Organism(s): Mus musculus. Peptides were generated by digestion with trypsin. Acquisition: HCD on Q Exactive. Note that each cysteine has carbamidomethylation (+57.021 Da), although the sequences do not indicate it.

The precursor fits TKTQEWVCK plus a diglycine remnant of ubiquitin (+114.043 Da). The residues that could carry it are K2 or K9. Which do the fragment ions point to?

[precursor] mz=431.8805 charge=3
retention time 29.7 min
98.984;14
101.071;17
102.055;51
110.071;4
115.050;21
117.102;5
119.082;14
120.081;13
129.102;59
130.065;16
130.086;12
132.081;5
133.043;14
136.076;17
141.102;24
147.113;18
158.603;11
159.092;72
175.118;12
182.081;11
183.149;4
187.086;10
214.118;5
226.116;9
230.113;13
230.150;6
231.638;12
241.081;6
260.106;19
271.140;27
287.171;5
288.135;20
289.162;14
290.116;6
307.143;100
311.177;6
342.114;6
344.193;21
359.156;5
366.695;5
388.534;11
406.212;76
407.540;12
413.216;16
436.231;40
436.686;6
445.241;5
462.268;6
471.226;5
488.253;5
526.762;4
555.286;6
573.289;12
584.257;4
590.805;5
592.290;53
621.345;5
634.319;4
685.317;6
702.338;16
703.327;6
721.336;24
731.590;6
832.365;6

y(2) at 307.143, y(3) at 406.212 and y(4) at 592.290 can be explained by K2 but not by K9. With the modification at K2, the peptide reads TK(gg)TQEWVCK.

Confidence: very high
Peaks accounted for:
307.14,y(2)
406.21,y(3)
159.09,imm(W)
129.10,y(1)-H2O
592.29,y(4)
102.06,imm(E)
721.34,y(5)
344.19,b(2)
288.14,y(4)-NH3²⁺
260.11,VC internal
147.11,y(1)
101.07,imm(Q)
702.34,b(5)
133.04,imm(C(cam))
230.11,TQ internal
130.09,y(1)-NH3
685.32,b(5)-NH3
832.37,y(6)-NH3
555.29,b(4)-H2O
290.12,y(2)-NH3
703.33,y(5)-H2O
359.16,TQE internal
445.24,b(3)
214.12,b(3)-H2O²⁺